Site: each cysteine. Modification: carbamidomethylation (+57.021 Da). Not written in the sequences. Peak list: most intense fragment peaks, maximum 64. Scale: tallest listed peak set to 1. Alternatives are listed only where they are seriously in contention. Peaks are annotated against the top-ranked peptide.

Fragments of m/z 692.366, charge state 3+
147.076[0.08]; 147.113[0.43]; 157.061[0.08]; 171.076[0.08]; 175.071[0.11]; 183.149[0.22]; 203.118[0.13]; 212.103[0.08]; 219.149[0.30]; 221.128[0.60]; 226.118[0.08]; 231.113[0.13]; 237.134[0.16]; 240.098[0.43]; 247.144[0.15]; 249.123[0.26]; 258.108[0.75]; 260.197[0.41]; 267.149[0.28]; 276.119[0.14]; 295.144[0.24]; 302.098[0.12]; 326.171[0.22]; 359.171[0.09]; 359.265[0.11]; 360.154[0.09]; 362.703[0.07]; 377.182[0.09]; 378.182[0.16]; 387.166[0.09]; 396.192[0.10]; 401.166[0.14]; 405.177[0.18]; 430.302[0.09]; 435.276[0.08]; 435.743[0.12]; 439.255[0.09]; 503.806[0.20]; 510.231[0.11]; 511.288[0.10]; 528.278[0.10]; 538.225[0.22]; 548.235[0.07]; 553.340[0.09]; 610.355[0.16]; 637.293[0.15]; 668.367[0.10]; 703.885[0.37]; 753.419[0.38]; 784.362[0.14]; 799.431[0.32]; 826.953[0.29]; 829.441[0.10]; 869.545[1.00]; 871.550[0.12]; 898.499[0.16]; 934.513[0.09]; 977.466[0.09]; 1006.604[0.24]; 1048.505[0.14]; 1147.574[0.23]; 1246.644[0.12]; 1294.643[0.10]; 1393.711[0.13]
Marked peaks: 869.545 y8, 258.108 b3-H2O, 221.128 internal-TF-CO, 147.113 y1, 260.197 y2, 753.419 y14++, 703.885 y13++, 219.149 internal-FV-CO, 826.953 y15++, 267.149 internal-FF-CO, 249.123 internal-TF, 295.144 internal-FF, 1006.604 y9, 503.806 y9++, 405.177 b4-H2O, 378.182 internal-TFF-H2O, 610.355 internal-PQTLAV, 237.134 internal-VH, 247.144 internal-FV, 401.166 internal-VADD, 276.119 b3, 231.113 internal-TF-H2O, 302.098 internal-ADD, 359.265 y3, 175.071 b2, 396.192 internal-TFF, 511.288 internal-PQTLA, 668.367 y12++, 553.340 y10++, 430.302 y4, 147.076 a2, 157.061 b2-H2O, 435.276 y8++, 226.118 internal-PQ
Best match: SSTFFVADDVHPQTLAVIK (99%)
Modifications: none
Molecular formula: C95H147N23O29
Monoisotopic mass: 2074.0735 Da
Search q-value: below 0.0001
Protein: Glycine dehydrogenase (decarboxylating) (gcvP, B6ES35)

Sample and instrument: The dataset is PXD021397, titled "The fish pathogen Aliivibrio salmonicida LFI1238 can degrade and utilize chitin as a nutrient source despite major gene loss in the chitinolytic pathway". In terms of species, the sample is from Aliivibrio salmonicida LFI1238. The sample: strain: LFI1238; medium: minimal medium with 1% beta-chitin as sole carbon source; time: mid-exponential phase. Proteins were cut into peptides with trypsin. Instrument and fragmentation method: Q Exactive, HCD.